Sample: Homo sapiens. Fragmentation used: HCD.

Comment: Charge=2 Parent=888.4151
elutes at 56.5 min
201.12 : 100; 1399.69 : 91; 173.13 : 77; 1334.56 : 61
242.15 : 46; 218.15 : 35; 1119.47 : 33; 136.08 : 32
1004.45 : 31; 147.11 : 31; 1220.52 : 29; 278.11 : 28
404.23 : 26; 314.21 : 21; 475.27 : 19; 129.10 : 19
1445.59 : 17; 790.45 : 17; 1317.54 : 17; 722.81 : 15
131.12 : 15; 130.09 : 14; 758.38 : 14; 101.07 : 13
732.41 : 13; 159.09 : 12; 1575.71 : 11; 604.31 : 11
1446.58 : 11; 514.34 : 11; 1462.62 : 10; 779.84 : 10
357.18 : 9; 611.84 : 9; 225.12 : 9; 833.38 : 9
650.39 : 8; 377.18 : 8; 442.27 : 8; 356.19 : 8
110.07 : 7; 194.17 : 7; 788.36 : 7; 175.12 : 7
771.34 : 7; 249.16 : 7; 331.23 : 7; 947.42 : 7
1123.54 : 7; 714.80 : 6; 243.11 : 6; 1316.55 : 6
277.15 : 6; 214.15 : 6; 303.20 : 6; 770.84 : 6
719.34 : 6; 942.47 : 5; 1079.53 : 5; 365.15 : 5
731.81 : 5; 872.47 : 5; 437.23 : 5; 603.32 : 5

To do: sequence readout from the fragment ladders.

Precursor record: m/z 888.4151 | charge 2+ | neutral mass 1774.816 Da.

The y ions, taken from the C-terminus, build up from water plus a proton (19.018):
y1 147.11: +128.09 = K
y2 218.15: +71.04 = A
y3 404.23: +186.08 = W
y4 475.27: +71.04 = A
y5 604.31: +129.04 = E
y6 719.34: +115.03 = tentatively D
y7 833.38: +114.04 = N
y8 947.42: +114.04 = N
y9 1004.45: +57.03 = G
y10 1119.47: +115.02 = D
y11 1220.52: +101.05 = T
y12 1334.56: +114.04 = N
y13 1462.62: +128.06 = Q
y14 1575.71: +113.09 = L/I
The whole peptide (MH+) lies 200.11 above the last y ion, matching a gap that may be L/I + S, or T + V (this step gives no order)

Take a proton (1.007) as the start and read the b series from the N-terminus:
b2 201.12: +200.11 = a gap that may be L/I + S, or T + V (this step gives no order)
b3 314.21: +113.09 = L/I
b4 442.27: +128.06 = Q

That gives <gap 200.11>LQNTDGNN<gap 115.03>EAWAK; these steps do not settle the rest. Mass does not tell L from I, so L stands for either.

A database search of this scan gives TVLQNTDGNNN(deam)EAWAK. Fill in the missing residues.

200.11: TV, 200.116 by calculation
115.03: N(deam), 115.027 by calculation
Peptide mass: 1774.812 Da (calculated).

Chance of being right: 0.95
Fragment assignments: 201.12: b2, 173.13: a2, 1334.56: y12, 242.15: int LQ, 218.15: y2, 1119.47: y10, 1004.45: y9, 147.11: y1, 1220.52: y11, 404.23: y3, 314.21: b3, 475.27: y4, 129.10: y1-H2O, 1445.59: y13-NH3, 1317.54: y12-NH3, 722.81: y13-H2O²⁺, 130.09: y1-NH3, 101.07: imm. Q, 159.09: imm. W, 1575.71: y14, 604.31: y5, 1462.62: y13, 779.84: y14-NH3²⁺, 833.38: y7, 442.27: b4, 356.19: int LQN, 788.36: y14²⁺, 947.42: y8, 243.11: int QN, 1316.55: y12-H2O, 214.15: int LQ-CO, 719.34: y6, 731.81: y13²⁺